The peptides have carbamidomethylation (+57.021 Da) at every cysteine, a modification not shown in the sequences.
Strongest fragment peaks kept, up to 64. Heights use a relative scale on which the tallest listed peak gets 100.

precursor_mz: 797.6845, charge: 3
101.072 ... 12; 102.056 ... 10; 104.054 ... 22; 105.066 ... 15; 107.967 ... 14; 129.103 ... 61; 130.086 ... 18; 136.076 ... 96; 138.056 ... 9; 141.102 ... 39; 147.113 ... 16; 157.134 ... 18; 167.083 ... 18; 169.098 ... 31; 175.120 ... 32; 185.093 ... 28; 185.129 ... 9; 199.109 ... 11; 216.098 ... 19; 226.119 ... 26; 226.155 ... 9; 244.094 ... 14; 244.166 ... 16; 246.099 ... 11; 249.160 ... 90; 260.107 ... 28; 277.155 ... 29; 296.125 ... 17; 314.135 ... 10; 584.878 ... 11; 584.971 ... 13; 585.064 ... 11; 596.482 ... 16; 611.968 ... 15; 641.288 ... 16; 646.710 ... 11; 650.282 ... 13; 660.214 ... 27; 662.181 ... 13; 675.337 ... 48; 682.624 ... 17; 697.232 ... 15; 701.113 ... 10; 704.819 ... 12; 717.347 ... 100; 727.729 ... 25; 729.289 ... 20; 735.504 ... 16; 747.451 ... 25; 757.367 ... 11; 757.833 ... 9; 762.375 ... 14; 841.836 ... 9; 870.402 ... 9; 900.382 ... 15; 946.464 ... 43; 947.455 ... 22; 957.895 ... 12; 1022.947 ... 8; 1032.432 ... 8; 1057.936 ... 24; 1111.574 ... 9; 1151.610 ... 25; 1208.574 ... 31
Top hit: YLAEDSNMSVPSEPSSPQSSTR with a sodium ion in place of a proton (+21.982 Da); the site is not settled (confidence 0.40); or anything else (confidence 0.60)
What each peak is: 101.072 immonium Q; 102.056 immonium E; 104.054 immonium M; 136.076 immonium Y; 175.120 y1+; 249.160 a2+; 277.155 b2+; 641.288 y12++; 675.337 y6+; 762.375 y7+; 900.382 y17++; 946.464 y9+; 957.895 y18++; 1057.936 y20++

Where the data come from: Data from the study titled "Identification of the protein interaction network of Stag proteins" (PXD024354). The sample was taken from Homo sapiens. The sample: strain: HCT116 RAD21-mAID-mClover OsTIR1; material: chromatin-bound protein immunoprecipitate. Peptides were generated by digestion with trypsin. Instrument | Q Exactive. These are deconvoluted peaks, so an ion of higher charge, the precursor included, can appear at its 1+ m/z.